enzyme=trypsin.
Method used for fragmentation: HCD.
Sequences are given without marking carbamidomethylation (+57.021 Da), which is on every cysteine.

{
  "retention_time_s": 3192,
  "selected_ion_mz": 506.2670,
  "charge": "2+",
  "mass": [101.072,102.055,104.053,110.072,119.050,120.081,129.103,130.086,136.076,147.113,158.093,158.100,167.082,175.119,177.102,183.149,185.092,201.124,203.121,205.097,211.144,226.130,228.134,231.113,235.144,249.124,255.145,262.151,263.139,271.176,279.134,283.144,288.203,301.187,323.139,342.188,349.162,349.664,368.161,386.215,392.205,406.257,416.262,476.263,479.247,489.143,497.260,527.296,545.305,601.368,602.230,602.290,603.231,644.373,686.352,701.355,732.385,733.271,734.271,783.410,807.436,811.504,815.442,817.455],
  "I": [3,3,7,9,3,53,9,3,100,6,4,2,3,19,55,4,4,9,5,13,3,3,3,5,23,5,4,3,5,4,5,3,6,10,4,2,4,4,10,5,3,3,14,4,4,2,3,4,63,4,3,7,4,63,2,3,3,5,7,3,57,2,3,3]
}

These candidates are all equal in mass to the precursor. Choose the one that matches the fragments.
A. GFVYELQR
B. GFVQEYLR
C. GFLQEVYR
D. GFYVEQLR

D

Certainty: 0.99
Explained peaks:
- Q immonium, 101.072
- E immonium, 102.055
- F immonium, 120.081
- Y immonium, 136.076
- y1-NH3, 158.093
- y1, 175.119
- a2, 177.102
- b2, 205.097
- internal-YV-CO, 235.144
- internal-YV, 263.139
- y2-NH3, 271.176
- y2, 288.203
- b3, 368.161
- y3, 416.262
- precursor-H2O++, 497.260
- y4-H2O, 527.296
- y4, 545.305
- y5, 644.373
- y6, 807.436